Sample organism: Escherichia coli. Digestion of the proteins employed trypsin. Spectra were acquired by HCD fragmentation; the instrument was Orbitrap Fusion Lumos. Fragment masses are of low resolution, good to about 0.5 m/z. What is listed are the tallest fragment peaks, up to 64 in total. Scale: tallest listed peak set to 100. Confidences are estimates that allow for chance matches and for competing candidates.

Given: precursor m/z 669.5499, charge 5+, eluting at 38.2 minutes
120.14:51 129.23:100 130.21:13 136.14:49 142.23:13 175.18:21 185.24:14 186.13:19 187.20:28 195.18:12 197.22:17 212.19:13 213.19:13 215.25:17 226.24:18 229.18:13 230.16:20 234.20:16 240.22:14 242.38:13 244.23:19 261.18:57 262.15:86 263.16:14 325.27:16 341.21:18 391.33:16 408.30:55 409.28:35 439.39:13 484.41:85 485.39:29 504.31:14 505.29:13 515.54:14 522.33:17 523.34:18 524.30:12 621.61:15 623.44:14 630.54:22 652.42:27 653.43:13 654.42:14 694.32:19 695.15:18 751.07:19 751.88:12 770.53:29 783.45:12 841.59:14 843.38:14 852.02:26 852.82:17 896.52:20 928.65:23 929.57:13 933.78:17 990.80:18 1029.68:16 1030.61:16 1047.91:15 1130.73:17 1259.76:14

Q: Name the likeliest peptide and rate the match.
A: ITQPDKYSGFLNNYSDLKETTSATGKPVLR, probability 0.99

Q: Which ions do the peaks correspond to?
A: 175.18 (y1), 484.41 (y4), 770.53 (y7), 841.59 (y8), 928.65 (y9), 1029.68 (y10), 515.54 (y10++), 1130.73 (y11), 1259.76 (y12), 630.54 (y12++), 751.07 (y14++), 852.02 (y16++), 933.78 (y17++), 990.80 (y18++), 1047.91 (y19++), 215.25 (b2), 652.42 (y6-NH3), 197.22 (b2-H2O), 325.27 (b3-H2O), 187.20 (a2), 120.14 (Imm-F), 136.14 (Imm-Y), 485.39 (y4 M+1), 653.43 (y6-NH3 M+1), 929.57 (y9 M+1)

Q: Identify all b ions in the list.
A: b2.

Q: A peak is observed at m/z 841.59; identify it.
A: Ion y8 is the peak at m/z 841.59: the last 8 residues (ATGKPVLR), charge 1+.